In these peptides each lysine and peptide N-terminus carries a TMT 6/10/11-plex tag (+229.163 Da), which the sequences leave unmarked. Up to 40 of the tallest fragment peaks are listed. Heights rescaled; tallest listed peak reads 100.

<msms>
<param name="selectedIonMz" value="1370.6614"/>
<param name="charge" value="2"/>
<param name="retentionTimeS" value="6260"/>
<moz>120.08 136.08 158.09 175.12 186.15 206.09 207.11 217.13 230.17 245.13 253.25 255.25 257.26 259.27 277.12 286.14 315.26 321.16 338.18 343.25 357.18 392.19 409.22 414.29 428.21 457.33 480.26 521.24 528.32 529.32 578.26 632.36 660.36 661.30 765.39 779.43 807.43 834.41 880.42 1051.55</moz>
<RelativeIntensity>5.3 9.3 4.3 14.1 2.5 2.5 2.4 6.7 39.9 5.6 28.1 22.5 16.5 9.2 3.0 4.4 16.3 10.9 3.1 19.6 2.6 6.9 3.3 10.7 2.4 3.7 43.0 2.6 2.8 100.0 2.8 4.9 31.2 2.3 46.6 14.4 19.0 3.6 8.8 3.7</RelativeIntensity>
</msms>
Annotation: y1 = 175.12; y2 = 338.18; y3 = 409.22; y4 = 480.26; y7 = 765.39; y8 = 880.42; b1 = 343.25; b2 = 414.29; b3 = 529.32; b4 = 660.36; b5 = 807.43; b7 = 1051.55; y1-NH3 = 158.09; y2-NH3 = 321.16; y3-NH3 = 392.19; y5-NH3 = 578.26; a1 = 315.26; a4 = 632.36; a5 = 779.43; internal FP-CO = 217.13; internal FP = 245.13; internal FE = 277.12; internal N[+0.9840]GI = 286.14; internal GIDA = 357.18; internal PFFE = 521.24; immonium F = 120.08; immonium Y = 136.08; whole tag = 230.17
Candidate: IADMFPFFEGTVFEN[+0.9840]GIDAAYR
Probability correct: 99%
PTMs: deamidation on N15
Chemical formula: C125[13C]4H183N26[15N]O37S
Theoretical neutral mass: 2739.3093 Da
Error: -0.4 ppm
Residues whose order the peaks leave open: P6-F7, F8-E14, G16-D18

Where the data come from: The biological material was derived from Lathyrus oleraceus subsp. oleraceus. Digestion of the proteins employed trypsin. Instrument: Q Exactive.